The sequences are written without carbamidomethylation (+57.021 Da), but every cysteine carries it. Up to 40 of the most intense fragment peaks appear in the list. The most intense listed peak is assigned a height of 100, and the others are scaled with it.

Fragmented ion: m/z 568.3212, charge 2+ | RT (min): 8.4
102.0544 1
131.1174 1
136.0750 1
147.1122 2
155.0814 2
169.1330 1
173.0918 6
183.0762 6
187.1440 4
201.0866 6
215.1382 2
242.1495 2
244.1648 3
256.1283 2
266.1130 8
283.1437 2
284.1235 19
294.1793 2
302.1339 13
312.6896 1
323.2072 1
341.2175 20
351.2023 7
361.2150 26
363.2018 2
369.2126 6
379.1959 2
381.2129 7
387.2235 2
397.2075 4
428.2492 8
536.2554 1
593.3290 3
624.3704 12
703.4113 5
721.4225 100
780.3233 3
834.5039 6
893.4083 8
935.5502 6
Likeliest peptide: EATLPPVSPPK
Conf.: confident, 99%
Could also be: -
Elemental formula: C52H86N12O16
Calculated mass: 1134.6285 Da
Precursor error: -0.6 ppm
Backbone bonds with an ion: 8 of 10
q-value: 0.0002
Stretches of unproven order: E1-A2, P6-V7
Peak labels: 102.0544 a1; 147.1122 y1; 173.0918 a2; 183.0762 b2-H2O; 187.1440 int(TL-CO); 201.0866 b2; 215.1382 int(TL); 244.1648 y2; 284.1235 b3-H2O; 294.1793 int(PPV); 302.1339 b3; 312.6896 y6^2+; 323.2072 y3-H2O; 341.2175 y3; 361.2150 y7^2+; 381.2129 int(PPVS); 397.2075 b4-H2O; 428.2492 y4; 624.3704 y6; 703.4113 y7-H2O; 721.4225 y7; 834.5039 y8; 935.5502 y9

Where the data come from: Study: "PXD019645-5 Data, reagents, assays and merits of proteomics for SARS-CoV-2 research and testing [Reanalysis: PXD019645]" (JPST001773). Enzyme: trypsin. The instrument used was Orbitrap Fusion Lumos.